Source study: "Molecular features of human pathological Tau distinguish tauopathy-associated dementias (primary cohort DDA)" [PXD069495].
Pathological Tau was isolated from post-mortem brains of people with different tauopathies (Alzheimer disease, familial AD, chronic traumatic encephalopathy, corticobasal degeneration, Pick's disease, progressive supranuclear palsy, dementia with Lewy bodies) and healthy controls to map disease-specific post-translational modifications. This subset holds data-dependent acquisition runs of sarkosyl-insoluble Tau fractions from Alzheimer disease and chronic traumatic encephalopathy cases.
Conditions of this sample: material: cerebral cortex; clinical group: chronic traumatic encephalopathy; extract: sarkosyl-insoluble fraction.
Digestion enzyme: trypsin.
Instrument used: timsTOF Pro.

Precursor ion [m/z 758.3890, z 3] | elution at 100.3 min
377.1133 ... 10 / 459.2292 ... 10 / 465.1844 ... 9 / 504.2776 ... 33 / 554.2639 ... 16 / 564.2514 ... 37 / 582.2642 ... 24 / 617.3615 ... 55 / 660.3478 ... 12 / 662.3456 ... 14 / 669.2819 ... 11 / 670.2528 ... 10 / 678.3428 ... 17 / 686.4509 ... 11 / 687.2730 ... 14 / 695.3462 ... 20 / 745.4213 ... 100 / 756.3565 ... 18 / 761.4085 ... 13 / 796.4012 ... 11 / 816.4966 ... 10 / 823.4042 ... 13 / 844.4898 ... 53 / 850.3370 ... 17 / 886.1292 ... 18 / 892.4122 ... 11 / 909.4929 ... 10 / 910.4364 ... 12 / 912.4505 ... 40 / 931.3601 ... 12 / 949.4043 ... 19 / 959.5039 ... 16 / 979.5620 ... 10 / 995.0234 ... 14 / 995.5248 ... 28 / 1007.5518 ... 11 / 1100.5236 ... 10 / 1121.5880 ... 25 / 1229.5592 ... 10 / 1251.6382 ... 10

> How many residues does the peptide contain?
19 amino acid residues.

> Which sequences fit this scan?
{"AYM[Oxidation]TVLQSIENYVQIDITR": 0.99}

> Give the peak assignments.
b4-18 465.1844 | y4 504.2776 | a5 554.2639 | b5-18 564.2514 | b5 582.2642 | y5 617.3615 | b6 695.3462 | y6 745.4213 | b7 823.4042 | y7 844.4898 | b8 910.4364 | y8 1007.5518 | y9 1121.5880

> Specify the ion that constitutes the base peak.
mz=745.4213; ion=y6; description=the last 6 residues (QIDITR), charge 1+

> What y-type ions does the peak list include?
y4, y5, y6, y7, y8 and y9.

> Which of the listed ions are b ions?
b5, b6, b7 and b8.

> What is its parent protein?
Nck-associated protein 1 (NCKAP1, Q9Y2A7), residues 745 to 763.